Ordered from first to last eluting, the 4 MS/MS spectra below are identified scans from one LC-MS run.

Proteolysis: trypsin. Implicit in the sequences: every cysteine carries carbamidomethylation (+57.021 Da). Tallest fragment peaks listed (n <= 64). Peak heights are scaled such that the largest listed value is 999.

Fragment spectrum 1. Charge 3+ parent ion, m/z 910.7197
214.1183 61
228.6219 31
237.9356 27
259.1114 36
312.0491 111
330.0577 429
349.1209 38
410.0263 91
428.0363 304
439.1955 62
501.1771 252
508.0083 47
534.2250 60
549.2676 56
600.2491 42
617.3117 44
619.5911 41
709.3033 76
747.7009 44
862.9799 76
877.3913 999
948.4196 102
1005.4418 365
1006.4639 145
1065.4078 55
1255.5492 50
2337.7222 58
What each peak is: {"b2": 214.12, "y8 2+": 439.20, "internal PACGD": 501.18, "y5": 549.27, "y6": 709.30, "y8": 877.39, "y9": 948.42, "y10": 1005.44, "b10": 1065.41}
Plausible peptides: {"NVGSFDNSDENVGSGM[Oxidation]VGAPACGDVMK": 0.90}

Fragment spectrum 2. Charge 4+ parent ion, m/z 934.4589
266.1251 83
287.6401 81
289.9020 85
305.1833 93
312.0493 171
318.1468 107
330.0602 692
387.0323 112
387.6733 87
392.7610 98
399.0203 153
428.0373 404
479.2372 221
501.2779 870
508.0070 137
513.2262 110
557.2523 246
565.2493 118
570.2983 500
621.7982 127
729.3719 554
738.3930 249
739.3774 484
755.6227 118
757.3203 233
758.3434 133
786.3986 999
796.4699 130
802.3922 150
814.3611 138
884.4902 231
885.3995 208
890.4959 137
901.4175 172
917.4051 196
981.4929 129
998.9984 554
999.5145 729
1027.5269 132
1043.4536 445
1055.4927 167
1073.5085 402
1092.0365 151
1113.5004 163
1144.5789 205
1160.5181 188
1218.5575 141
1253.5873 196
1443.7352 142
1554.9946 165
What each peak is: {"internal GHA": 266.13, "y3": 305.18, "b5": 479.24, "b10-H2O 2+": 513.23, "y5": 570.30, "b7": 757.32, "y7": 796.47, "b8": 885.40, "y18 2+": 999.00, "b10": 1043.45, "y20 2+": 1092.04, "b12": 1253.59}
Plausible peptides: {"NGHAVDYQTGPIIWGEPGTNGQHAFYQLIHQGTK": 0.90}

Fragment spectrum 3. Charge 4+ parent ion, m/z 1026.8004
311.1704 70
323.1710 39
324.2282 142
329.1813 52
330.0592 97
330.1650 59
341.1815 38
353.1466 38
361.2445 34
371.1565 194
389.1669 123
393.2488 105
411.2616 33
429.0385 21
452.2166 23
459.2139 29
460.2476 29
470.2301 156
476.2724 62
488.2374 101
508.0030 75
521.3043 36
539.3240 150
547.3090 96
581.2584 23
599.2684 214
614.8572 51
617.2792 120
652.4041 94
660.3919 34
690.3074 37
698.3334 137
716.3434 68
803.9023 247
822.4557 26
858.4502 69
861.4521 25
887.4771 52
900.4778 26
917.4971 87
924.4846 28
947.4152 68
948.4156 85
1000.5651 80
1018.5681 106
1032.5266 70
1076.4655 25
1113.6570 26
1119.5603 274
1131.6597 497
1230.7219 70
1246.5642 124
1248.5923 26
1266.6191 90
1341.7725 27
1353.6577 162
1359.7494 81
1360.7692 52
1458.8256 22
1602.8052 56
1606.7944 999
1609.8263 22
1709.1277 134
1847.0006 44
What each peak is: {"internal LSQ-H2O": 311.17, "internal ILP": 324.23, "internal LSQ": 329.18, "internal TEV": 330.17, "internal PGVS": 341.18, "y3": 361.24, "b4-H2O": 371.16, "b4": 389.17, "internal PLLS": 411.26, "b5-H2O": 470.23, "y4": 476.27, "b5": 488.24, "internal PLLSQ": 539.32, "y5": 547.31, "b6-H2O": 599.27, "b6": 617.28, "internal PLLSQI": 652.40, "y6": 660.39, "b7-H2O": 698.33, "b7": 716.34, "y15 2+": 803.90, "b18-H2O 2+": 858.45, "y8-NH3": 900.48, "y8": 917.50, "y17 2+": 924.48, "y9": 1032.53, "y10": 1119.56, "y11-H2O": 1248.59, "y11": 1266.62, "y12": 1353.66, "b17-H2O": 1602.81, "y15": 1606.79, "b19": 1847.00}
Plausible peptides: {"SATEVEVPVIGGHSGVTILPLLSQIPGVSFSDQEIADLTK": 0.90}

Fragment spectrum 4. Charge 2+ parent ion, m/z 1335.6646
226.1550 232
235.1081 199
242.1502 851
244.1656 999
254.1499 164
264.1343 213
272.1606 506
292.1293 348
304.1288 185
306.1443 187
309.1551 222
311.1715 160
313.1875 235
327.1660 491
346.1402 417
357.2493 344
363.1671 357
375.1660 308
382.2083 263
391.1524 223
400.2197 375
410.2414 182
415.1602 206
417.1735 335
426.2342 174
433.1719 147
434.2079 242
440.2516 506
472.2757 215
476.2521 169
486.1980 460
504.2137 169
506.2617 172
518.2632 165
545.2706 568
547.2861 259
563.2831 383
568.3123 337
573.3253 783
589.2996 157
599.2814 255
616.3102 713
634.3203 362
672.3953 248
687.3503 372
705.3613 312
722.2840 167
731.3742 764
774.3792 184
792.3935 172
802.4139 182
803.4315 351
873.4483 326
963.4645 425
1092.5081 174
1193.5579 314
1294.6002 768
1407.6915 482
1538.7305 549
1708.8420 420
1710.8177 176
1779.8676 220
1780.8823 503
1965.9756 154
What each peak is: {"y2-H2O": 226.16, "internal YA": 235.11, "internal LQ": 242.15, "y2": 244.17, "b3-H2O": 254.15, "internal QY-CO": 264.13, "b3": 272.16, "internal QY": 292.13, "internal YAA": 306.14, "internal ALQ": 313.19, "y3": 357.25, "internal QYA": 363.17, "b4-H2O": 382.21, "b4": 400.22, "y4": 472.28, "internal ALQY": 476.25, "b5-H2O": 545.27, "b5": 563.28, "y5": 573.33, "b6-H2O": 616.31, "b6": 634.32, "y6": 672.40, "b7-H2O": 687.35, "b7": 705.36, "b8-H2O": 774.38, "b8": 792.39, "y7": 803.43, "b9-H2O": 873.45, "y8": 963.46, "y9": 1092.51, "y10": 1193.56, "y11": 1294.60, "y12": 1407.69, "y13": 1538.73, "y15": 1708.84, "y16": 1779.87, "y18": 1965.98}
Plausible peptides: {"SALQYAASVAGLMITTECMVTDLPK": 0.99}